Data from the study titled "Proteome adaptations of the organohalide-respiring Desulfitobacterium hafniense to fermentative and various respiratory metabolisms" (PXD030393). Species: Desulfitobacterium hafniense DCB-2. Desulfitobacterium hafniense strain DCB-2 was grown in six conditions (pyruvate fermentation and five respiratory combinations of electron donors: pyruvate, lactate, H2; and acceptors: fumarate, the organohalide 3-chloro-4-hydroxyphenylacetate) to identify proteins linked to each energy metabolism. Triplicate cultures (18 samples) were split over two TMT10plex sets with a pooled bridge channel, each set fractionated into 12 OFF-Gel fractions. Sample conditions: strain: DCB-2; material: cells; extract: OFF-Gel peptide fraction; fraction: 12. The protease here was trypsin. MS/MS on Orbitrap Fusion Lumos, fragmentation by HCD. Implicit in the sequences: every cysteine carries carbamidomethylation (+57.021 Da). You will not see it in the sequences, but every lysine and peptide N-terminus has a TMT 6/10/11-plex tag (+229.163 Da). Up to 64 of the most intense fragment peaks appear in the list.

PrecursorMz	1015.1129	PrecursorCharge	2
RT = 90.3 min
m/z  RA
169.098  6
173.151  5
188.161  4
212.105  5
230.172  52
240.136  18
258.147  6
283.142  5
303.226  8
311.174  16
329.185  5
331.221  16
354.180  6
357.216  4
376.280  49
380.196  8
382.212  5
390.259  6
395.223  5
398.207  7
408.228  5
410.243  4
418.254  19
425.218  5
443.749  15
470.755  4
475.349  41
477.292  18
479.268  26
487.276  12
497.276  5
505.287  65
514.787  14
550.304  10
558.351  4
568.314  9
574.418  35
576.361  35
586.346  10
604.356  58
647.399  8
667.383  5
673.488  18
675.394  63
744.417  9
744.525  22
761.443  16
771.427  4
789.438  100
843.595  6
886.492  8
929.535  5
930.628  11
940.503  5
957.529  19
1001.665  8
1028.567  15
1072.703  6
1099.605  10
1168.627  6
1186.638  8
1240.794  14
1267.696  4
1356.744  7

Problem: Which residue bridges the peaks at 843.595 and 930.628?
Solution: Difference 87.033, in line with serine (S) (residue mass 87.032).

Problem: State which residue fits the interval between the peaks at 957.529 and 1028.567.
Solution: Spacing 71.038 -> alanine (A), residue mass 71.037.

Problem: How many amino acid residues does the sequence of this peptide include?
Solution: Its length is 17 residues.

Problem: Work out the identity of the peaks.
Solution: 169.098 = PA internal; 212.105 = NP internal; 230.172 = whole tag; 240.136 = PAA internal; 258.147 = SVA internal; 283.142 = ANP internal; 303.226 = a1; 311.174 = PAAA internal; 329.185 = AASV internal; 331.221 = b1; 354.180 = ANPA internal; 357.216 = SVAV internal; 376.280 = y1; 382.212 = VANP internal; 390.259 = a2; 398.207 = PAAAS internal; 418.254 = b2; 475.349 = y2; 477.292 = a3; 487.276 = b3-18; 497.276 = PAAASV internal; 505.287 = b3; 574.418 = y3; 576.361 = a4; 586.346 = b4-18; 604.356 = b4; 647.399 = a5; 673.488 = y4; 675.394 = b5; 744.525 = y5; 761.443 = a6; 771.427 = b6-18; 789.438 = b6; 843.595 = y6; 886.492 = b7; 929.535 = a8; 930.628 = y7; 940.503 = b8-17; 957.529 = b8; 1001.665 = y8; 1028.567 = b9; 1072.703 = y9; 1099.605 = b10; 1168.627 = b11-18; 1186.638 = b11; 1240.794 = y11; 1267.696 = b12-18; 1356.744 = b13

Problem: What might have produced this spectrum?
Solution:
1) TSSVANPAAASVAVVVK - very high, 99%

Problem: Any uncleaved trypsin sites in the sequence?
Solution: There are none.

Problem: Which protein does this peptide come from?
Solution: Putative cell wall binding repeat 2-containing protein (Dhaf_4483, B8FWI6), residues 1003 to 1019.